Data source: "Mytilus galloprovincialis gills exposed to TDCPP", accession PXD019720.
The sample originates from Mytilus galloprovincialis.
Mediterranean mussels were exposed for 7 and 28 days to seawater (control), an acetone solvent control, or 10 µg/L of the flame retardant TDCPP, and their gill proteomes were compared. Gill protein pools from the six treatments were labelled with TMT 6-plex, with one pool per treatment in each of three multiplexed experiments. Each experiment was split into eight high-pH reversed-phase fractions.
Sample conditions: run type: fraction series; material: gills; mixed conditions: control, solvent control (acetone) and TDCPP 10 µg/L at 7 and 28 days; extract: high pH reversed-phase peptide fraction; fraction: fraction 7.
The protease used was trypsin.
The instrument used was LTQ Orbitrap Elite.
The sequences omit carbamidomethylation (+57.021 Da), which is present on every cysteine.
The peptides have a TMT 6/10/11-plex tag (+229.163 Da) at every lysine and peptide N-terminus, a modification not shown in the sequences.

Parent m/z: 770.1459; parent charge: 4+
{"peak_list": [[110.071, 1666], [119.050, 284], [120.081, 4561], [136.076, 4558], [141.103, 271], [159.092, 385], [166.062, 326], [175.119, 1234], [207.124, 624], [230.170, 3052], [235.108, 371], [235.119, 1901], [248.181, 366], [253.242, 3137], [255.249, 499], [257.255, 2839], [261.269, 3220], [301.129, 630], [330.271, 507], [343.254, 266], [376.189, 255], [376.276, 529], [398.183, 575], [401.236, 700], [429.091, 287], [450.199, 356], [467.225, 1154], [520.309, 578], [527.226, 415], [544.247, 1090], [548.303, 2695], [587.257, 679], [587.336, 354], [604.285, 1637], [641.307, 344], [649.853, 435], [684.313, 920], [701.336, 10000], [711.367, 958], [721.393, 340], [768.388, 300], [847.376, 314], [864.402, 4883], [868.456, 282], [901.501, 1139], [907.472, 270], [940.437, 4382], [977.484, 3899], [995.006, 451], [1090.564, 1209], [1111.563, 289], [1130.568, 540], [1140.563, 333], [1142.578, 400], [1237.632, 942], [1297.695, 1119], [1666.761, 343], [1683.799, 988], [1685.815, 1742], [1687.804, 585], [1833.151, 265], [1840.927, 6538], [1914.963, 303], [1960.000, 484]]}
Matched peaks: y1 +R = 175.119, y3 +YE = 467.225, y4 +H = 604.285, y5 +P = 701.336, y6 +Y = 864.402, y7 +L = 977.484, y8 +L = 1090.564, y9 +F = 1237.632, b2 +GN = 401.236, b3 +F = 548.303, b4 +Y = 711.367, b5 +G = 768.388, b7 +GD = 940.437, b8 +K = 1297.695, b13 = 1840.927, y3-NH3 = 450.199, y4-NH3 = 587.257, y5-NH3 = 684.313, y6-NH3 = 847.376, a3 = 520.309, internal PH-CO = 207.124, internal PH = 235.119, internal HY = 301.129, internal LDF = 376.189, internal YPH = 398.183, internal PHYE = 527.226, internal PSMLD = 544.247, internal GGDK = 587.336, immonium H = 110.071, immonium F = 120.081, immonium Y = 136.076, intact tag = 230.170
Matches: {"GNFYGGDKPSMLDFLLYPHYER": "near certain, 99%"}
Modifications: only the fixed ones
Theoretical neutral mass: 3076.5523 Da
Precursor mass error: +0.7 ppm
Share of listed intensity explained: 74%
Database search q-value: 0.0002
Precursor neutral mass: 3076.554 Da